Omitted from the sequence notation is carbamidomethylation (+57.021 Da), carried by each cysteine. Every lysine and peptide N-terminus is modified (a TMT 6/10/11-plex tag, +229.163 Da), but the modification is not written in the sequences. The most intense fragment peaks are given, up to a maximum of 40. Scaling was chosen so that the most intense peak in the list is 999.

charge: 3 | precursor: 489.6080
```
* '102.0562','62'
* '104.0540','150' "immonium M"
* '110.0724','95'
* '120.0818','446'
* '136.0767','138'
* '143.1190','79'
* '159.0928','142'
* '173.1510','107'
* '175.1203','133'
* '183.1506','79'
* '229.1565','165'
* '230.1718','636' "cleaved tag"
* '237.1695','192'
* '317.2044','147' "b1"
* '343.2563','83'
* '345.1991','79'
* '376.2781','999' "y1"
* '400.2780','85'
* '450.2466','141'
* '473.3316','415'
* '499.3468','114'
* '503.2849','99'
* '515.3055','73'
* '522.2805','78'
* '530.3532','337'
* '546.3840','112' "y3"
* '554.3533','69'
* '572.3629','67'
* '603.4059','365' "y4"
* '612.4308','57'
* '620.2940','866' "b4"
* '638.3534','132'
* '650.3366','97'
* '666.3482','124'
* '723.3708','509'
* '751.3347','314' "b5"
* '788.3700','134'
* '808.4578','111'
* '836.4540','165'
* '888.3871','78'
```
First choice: SMGDMLGGLK (confidence 0.99)
Chemical formula: C57[13C]8H113N13[15N]2O18S2; Precursor mass error: -1.1 ppm; Explained intensity: 43%; From protein: Long-chain-fatty-acid--CoA ligase (fadD3, Q0K6K9); Protein positions: 150-159; Taxon: Cupriavidus necator; Peptide ends: one end was not made by the enzyme; Order not fixed by the main ion series: M2-D4, G8-L9

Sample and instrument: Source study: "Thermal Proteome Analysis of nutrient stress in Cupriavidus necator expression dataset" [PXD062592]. This one is from Cupriavidus necator H16. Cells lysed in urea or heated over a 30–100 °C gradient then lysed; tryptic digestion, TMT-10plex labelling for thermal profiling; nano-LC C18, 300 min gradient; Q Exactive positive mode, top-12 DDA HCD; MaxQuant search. Sample details: strain: H16; material: cells. Proteolytic enzyme: trypsin. Tandem mass spectra were obtained on Q Exactive. Fragment peaks have been charge-reduced to 1+ wherever their charge could be determined.